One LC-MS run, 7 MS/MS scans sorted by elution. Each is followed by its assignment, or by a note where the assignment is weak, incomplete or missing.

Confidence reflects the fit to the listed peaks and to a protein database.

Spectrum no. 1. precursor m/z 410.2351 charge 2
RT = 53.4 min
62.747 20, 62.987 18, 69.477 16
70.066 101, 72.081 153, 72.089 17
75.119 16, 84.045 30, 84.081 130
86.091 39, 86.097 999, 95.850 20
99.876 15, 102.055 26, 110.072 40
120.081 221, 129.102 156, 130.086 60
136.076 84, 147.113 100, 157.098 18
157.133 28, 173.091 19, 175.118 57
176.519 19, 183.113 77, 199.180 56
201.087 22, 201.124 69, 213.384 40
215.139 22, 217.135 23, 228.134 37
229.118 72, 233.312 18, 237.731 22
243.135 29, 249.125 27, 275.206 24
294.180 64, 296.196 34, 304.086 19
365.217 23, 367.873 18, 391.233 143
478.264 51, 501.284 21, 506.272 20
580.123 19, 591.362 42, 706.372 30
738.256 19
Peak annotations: 147.113: y_1 | 294.180: y_2 | 391.233: y_3 | 478.264: y_4 | 706.372: y_6 | 229.118: b_2 | 129.102: y_1-H2O | 130.086: y_1-NH3 | 201.124: a_2 | 70.066: imm. P | 84.081: imm. K-NH3 | 86.097: imm. L/I | 120.081: imm. F
Rank 1: LDLSPFK (uncertain) / LDISPFK (uncertain)

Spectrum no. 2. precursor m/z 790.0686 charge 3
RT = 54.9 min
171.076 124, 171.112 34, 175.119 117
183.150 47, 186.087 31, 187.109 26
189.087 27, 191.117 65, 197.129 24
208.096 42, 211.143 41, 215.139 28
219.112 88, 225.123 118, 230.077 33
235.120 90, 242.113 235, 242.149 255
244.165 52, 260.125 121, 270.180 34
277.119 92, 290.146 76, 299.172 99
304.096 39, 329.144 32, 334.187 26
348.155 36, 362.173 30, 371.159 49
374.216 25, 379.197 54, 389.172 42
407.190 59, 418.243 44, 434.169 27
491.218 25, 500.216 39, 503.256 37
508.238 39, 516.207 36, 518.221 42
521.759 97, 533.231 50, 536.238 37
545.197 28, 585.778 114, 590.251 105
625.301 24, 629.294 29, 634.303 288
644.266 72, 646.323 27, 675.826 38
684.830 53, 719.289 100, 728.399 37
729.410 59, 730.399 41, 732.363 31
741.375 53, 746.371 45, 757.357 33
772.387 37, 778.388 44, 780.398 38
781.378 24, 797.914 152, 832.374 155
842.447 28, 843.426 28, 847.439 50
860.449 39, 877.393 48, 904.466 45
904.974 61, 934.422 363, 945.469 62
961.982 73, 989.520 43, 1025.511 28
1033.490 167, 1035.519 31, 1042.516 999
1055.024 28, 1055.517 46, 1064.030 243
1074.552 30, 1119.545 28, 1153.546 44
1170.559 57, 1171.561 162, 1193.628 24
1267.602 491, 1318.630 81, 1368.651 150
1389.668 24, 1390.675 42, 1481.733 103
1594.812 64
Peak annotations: 175.119: y_1 | 374.216: y_3 | 503.256: y_4 | 877.393: y_8 | 934.422: y_9 | 1033.490: y_10 | 1170.559: y_11 | 585.778: y_11++ | 1267.602: y_12 | 634.303: y_12++ | 1368.651: y_13 | 684.830: y_13++ | 1481.733: y_14 | 741.375: y_14++ | 1594.812: y_15 | 797.914: y_15++ | 847.439: y_16++ | 904.466: y_17++ | 961.982: y_18++ | 1035.519: y_19++ | 1064.030: y_20++ | 242.149: b_2 | 299.172: b_3 | 508.238: y_10-H2O++ | 625.301: y_12-H2O++ | 675.826: y_13-H2O++ | 732.363: y_14-H2O++ | 1055.024: y_20-H2O++ | 1055.517: y_20-NH3++ | 1119.545: y_21-NH3++ | 225.123: b_2-NH3 | 757.357: b_7-NH3 | 860.449: b_17-NH3++ | 171.076: internal ST-H2O | 186.087: internal QG | 189.087: internal ST | 197.129: internal LT-H2O | 215.139: internal LT | 230.077: internal DN | 235.120: internal PH | 329.144: internal DNV | 334.187: internal PHV | 434.169: internal GFDN | 904.974: y_17++ isotope
Rank 1: LQGFDNVILTPHVGGSTEEAQR (secure)

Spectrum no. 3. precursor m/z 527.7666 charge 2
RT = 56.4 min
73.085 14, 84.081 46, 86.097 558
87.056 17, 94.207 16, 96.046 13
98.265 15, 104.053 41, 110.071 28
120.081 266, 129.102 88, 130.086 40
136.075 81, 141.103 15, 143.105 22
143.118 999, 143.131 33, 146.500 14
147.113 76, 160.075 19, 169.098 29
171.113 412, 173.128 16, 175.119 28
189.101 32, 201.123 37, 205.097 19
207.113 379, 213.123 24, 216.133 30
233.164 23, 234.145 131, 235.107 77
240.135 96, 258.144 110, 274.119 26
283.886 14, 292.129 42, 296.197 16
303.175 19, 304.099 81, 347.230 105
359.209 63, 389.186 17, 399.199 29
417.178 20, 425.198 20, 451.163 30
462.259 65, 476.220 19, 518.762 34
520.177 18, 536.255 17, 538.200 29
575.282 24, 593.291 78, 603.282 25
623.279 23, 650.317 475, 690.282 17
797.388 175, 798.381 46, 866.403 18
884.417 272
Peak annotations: 147.113: y_1 | 234.145: y_2 | 347.230: y_3 | 462.259: y_4 | 593.291: y_5 | 650.317: y_6 | 797.388: y_7 | 399.199: y_7++ | 884.417: y_8 | 171.113: b_2 | 258.144: b_3 | 129.102: y_1-H2O | 130.086: y_1-NH3 | 216.133: y_2-H2O | 575.282: y_5-H2O | 866.403: y_8-H2O | 240.135: b_3-H2O | 690.282: b_7-H2O | 143.118: a_2 | 518.762: prec-H2O++ | 173.128: internal LS-CO | 201.123: internal LS | 205.097: internal FG | 207.113: internal SF-CO | 235.107: internal SF | 274.119: internal SFG-H2O | 292.129: internal SFG | 304.099: internal GMD | 417.178: internal GMDL | 451.163: internal FGMD | 84.081: imm. K-NH3 | 86.097: imm. L/I | 104.053: imm. M | 120.081: imm. F
Rank 1: GLSFGMDLSK (secure)

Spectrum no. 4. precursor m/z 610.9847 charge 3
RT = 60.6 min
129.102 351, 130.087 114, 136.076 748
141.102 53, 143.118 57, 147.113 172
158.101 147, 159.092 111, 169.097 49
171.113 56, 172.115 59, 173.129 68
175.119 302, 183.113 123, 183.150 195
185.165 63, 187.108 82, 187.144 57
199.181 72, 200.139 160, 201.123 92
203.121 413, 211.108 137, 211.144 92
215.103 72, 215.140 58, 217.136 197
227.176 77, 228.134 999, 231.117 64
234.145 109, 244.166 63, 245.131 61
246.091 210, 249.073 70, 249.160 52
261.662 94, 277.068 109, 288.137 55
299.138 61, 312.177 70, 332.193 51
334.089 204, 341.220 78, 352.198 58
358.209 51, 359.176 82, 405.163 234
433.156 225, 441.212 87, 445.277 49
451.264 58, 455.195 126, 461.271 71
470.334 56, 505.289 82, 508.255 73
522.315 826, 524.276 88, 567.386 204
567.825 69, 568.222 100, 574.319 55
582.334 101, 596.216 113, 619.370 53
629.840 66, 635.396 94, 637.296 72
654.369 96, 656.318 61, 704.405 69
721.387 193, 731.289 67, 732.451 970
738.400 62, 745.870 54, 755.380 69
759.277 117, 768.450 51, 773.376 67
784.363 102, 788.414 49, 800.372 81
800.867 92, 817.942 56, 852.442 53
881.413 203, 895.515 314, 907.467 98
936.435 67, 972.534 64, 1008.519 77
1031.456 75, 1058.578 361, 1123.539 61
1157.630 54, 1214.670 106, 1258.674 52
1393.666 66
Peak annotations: 175.119: y_1 | 508.255: y_4 | 637.296: y_5 | 784.363: y_6 | 881.413: y_7 | 441.212: y_7++ | 215.140: b_2 | 352.198: b_3 | 451.264: b_4 | 635.396: b_6 | 704.405: b_7-H2O | 187.144: a_2
Rank 1: TLHVLASVEPFEFEGR (probable)

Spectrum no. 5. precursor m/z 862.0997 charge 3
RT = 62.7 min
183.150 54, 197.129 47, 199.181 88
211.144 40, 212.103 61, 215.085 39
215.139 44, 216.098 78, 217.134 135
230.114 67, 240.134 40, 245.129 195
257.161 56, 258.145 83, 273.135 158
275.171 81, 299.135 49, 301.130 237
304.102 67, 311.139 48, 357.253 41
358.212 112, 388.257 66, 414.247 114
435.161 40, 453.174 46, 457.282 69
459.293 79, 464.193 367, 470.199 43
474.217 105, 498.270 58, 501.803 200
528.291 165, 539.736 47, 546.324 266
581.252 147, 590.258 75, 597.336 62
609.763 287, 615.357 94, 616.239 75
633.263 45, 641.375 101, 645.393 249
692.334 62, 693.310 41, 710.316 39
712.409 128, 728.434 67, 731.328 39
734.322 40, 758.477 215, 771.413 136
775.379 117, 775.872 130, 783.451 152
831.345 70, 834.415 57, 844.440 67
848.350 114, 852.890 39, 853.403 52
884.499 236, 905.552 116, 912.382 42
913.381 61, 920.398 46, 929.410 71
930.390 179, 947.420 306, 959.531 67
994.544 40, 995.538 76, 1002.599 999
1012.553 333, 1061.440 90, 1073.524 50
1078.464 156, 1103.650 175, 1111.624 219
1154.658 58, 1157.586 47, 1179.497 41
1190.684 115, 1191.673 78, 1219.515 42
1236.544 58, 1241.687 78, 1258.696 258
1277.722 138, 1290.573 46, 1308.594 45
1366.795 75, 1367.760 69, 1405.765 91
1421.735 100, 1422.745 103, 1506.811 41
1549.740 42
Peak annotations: 275.171: y_2 | 388.257: y_3 | 459.293: y_4 | 546.324: y_5 | 645.393: y_6 | 758.477: y_7 | 905.552: y_8 | 1002.599: y_9 | 501.803: y_9++ | 1103.650: y_10 | 1190.684: y_11 | 1277.722: y_12 | 1405.765: y_14 | 1506.811: y_15 | 299.135: b_4 | 470.199: b_6 | 633.263: b_7 | 848.350: b_9 | 947.420: b_10 | 1078.464: b_11 | 1179.497: b_12 | 1236.544: b_13 | 257.161: y_2-H2O | 258.145: y_2-NH3 | 453.174: b_6-NH3 | 616.239: b_7-NH3 | 929.410: b_10-H2O | 930.390: b_10-NH3 | 1061.440: b_11-NH3 | 1219.515: b_13-NH3 | 212.103: internal TGA-H2O | 216.098: internal GAS | 230.114: internal TGA | 358.212: internal PFI | 457.282: internal PFIV
Rank 1: GPSGGNYTNVMTGASSTPFIVSAIQK (secure)
Further peaks fit a co-eluting peptide: NWYFVQTAAINPAAR [z=2] - 301.130: b_2 | 414.247: y_4 | 464.193: b_3 | 528.291: y_5 | 641.375: y_6 | 712.409: y_7 | 783.451: y_8 | 884.499: y_9 | 1012.553: y_10 | 1111.624: y_11 | 1258.696: y_12

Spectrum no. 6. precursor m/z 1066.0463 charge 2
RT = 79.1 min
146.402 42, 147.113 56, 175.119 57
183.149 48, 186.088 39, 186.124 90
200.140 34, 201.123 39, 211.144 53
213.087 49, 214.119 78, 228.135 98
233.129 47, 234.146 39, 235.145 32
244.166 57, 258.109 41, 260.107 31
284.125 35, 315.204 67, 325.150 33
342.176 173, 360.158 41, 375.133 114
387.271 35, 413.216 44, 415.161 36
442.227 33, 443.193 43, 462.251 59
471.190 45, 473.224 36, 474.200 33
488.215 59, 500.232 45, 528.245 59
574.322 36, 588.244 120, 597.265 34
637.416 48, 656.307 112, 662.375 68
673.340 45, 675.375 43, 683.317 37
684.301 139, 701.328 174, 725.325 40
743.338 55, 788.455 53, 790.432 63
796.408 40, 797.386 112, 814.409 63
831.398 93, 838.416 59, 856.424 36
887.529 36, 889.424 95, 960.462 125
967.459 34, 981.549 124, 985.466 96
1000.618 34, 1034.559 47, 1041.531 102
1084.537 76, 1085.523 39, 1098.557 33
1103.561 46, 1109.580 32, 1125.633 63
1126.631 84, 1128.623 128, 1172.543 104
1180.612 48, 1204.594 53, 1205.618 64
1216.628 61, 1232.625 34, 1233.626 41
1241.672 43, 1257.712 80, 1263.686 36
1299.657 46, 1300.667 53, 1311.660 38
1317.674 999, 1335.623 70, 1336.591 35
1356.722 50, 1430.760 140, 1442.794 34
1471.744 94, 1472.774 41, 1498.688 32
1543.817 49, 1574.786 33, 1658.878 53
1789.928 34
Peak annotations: 147.113: y_1 | 234.146: y_2 | 462.251: y_4 | 662.375: y_6 | 790.432: y_7 | 1034.559: y_9 | 1317.674: y_12 | 1430.760: y_13 | 1543.817: y_14 | 1658.878: y_15 | 1789.928: y_16 | 214.119: b_2 | 342.176: b_3 | 473.224: b_4 | 588.244: b_5 | 701.328: b_6 | 814.409: b_7 | 315.204: y_3-H2O | 1299.657: y_12-H2O | 1300.667: y_12-NH3 | 325.150: b_3-NH3 | 683.317: b_6-H2O | 684.301: b_6-NH3 | 796.408: b_7-H2O | 797.386: b_7-NH3 | 186.124: a_2 | 673.340: a_6 | 183.149: internal IP-CO | 200.140: internal VQ-CO | 201.123: internal SI | 211.144: internal IP | 228.135: internal VQ | 260.107: internal QM | 284.125: internal PAD | 360.158: internal MDL | 375.133: internal QMD | 474.200: internal VQMD | 488.215: internal QMDL | 656.307: internal PADMIQ
Rank 1: NVQMDLIPADMIQSIEVSK (secure)

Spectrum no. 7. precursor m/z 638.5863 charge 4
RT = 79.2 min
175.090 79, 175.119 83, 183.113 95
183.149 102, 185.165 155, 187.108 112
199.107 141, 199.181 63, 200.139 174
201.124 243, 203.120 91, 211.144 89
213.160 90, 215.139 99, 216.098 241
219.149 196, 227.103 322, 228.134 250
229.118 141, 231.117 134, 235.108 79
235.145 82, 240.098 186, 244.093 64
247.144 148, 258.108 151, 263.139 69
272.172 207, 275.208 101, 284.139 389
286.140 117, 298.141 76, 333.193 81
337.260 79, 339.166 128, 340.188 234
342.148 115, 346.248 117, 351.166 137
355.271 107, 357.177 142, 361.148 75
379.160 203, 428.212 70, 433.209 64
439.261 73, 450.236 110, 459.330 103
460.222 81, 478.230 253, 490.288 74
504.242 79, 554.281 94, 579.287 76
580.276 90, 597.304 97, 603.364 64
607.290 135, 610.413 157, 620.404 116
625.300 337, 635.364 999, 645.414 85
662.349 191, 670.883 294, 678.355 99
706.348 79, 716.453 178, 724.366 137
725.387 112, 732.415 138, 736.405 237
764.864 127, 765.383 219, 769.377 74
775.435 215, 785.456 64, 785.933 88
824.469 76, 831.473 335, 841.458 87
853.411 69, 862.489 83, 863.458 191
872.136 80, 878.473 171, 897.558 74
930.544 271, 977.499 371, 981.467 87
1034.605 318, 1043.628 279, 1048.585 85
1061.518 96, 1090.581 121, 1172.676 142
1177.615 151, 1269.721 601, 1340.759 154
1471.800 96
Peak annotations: 275.208: y_2 | 346.248: y_3 | 459.330: y_4 | 645.414: y_5 | 716.453: y_6 | 831.473: y_7 | 930.544: y_8 | 1043.628: y_9 | 1172.676: y_10 | 1269.721: y_11 | 635.364: y_11++ | 1340.759: y_12 | 670.883: y_12++ | 1471.800: y_13 | 736.405: y_13++ | 785.933: y_14++ | 216.098: b_3 | 379.160: b_4 | 478.230: b_5 | 625.300: b_6 | 724.366: b_7 | 853.411: b_8 | 981.467: b_9 | 841.458: y_15-NH3++ | 361.148: b_4-H2O | 460.222: b_5-H2O | 607.290: b_6-H2O | 706.348: b_7-H2O | 351.166: a_4 | 450.236: a_5 | 597.304: a_6 | 286.140: internal VDA | 298.141: internal APE | 339.166: internal VEQ-H2O | 340.188: internal PEL | 357.177: internal VEQ | 504.242: internal FVEQ | 554.281: internal PELVD
Rank 1: SGAYVFVEQVMAPELVDAWIAKK (secure)

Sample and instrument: The sample under study is from Maribacter sp. MAR_2009_72. Experimental condition: strain: MAR_2009_72 (DSM 29384); material: cells; medium: HaHa_100V with 0.3 g/L casamino acids; treatment: galactose; dose: 2 g/L; time: harvest at OD600 0.25. enzyme=trypsin. Fragment spectra were generated by HCD and measured on Q Exactive HF.